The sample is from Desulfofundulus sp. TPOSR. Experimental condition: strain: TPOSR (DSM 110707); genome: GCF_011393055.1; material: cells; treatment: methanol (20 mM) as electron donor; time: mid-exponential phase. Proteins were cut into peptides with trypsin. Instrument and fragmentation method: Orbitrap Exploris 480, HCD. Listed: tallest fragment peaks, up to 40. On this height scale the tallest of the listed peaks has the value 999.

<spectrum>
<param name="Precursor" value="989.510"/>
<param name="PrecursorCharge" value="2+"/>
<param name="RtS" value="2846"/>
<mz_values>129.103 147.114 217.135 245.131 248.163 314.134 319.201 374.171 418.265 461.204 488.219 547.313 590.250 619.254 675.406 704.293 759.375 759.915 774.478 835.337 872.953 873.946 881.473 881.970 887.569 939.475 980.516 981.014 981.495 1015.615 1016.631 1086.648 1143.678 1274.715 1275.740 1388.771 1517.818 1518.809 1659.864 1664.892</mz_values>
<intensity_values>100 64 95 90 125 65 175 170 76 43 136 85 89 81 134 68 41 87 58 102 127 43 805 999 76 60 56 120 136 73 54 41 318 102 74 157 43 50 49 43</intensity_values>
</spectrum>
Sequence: TDPFENMGAQLVKEVATK (0.99)
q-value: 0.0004
Protein match: Chaperonin GroEL (groEL, A0A1M6E6S5)
Measured neutral mass: 1977.005 Da
Cleavage: one end was not made by the enzyme
Residues whose order the peaks leave open: T1-D2
Identified fragments: 129.10 = y1-H2O; 147.11 = y1; 217.14 = internal PF-CO; 245.13 = internal PF; 248.16 = y2; 314.13 = b3; 319.20 = y3; 374.17 = internal PFE; 418.27 = y4; 461.20 = b4; 488.22 = internal PFEN; 547.31 = y5; 590.25 = b5; 675.41 = y6; 704.29 = b6; 774.48 = y7; 835.34 = b7; 872.95 = y16-NH3++; 881.47 = y16++; 881.97 = y16++ iso1; 887.57 = y8; 980.52 = prec-H2O++; 981.01 = prec-NH3++; 1015.62 = y9; 1086.65 = y10; 1143.68 = y11; 1274.72 = y12; 1388.77 = y13; 1517.82 = y14; 1518.81 = y14 iso1; 1664.89 = y15